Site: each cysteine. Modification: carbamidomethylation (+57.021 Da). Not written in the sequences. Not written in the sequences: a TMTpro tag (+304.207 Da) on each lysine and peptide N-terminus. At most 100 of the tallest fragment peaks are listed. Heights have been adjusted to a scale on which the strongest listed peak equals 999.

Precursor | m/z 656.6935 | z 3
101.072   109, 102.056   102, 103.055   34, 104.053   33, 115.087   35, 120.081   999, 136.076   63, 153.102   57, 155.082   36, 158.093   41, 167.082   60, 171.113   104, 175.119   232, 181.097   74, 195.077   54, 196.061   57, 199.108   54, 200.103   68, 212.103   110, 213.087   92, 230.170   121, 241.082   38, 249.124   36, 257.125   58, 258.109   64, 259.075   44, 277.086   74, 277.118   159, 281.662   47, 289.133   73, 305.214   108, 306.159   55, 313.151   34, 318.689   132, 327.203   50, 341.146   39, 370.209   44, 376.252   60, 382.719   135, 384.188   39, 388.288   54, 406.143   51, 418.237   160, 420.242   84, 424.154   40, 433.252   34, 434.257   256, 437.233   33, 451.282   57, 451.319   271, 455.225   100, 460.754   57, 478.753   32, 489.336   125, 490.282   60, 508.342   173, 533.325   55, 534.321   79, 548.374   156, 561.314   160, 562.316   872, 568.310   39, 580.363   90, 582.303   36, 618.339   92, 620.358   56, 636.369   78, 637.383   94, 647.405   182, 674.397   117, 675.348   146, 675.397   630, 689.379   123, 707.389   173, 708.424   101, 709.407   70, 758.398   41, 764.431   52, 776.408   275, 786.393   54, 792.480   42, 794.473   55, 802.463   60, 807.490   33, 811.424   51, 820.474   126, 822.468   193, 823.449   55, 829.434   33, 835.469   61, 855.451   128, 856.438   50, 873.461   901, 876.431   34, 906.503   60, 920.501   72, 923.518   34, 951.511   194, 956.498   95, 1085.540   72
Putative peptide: DLSSLPMPNEEK
Probability correct: 90%
Other possibilities: -
Modifications: only the fixed ones
Chemical formula: C73[13C]14H144N16[15N]4O28S
Precursor error: +2.8 ppm
Share of listed intensity explained: 14%
Cleavages seen: 10 of 11
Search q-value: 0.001
Order not shown by the fragments: P6-M7
Fragment matches: 451.319 (y1) | 707.389 (b4) | 820.474 (b5) | 689.379 (b4-H2O) | 305.214 (whole tag) | 102.056 (imm(E)) | 580.363 (y2) | 420.242 (b1) | 920.501 (y5) | 709.407 (y3) | 802.463 (b5-H2O) | 460.754 (y5^2) | 620.358 (b3) | 533.325 (b2) | 823.449 (y4) | 792.480 (a5) | 104.053 (imm(M))
Probable co-eluting peptide: EQIFEM[Oxidation]PTGGAAIMR, charge 3, m/z 657.67; its peaks: 175.119 (y1) | 306.159 (y2) | 490.282 (y4) | 561.314 (y5) | 562.316 (b2) | 618.339 (y6) | 675.397 (b3) | 776.408 (y8) | 822.468 (b4) | 873.461 (y9) | 951.511 (b5)

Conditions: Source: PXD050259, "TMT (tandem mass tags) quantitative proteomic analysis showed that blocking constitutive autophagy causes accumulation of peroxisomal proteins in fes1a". Biological source: Arabidopsis thaliana. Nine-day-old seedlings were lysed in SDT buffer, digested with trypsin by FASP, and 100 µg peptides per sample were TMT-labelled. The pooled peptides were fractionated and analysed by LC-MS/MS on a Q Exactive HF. The sample: material: seedlings; medium: MS solid medium. Enzyme: trypsin. Note that the data were acquired on Q Exactive HF with HCD fragmentation.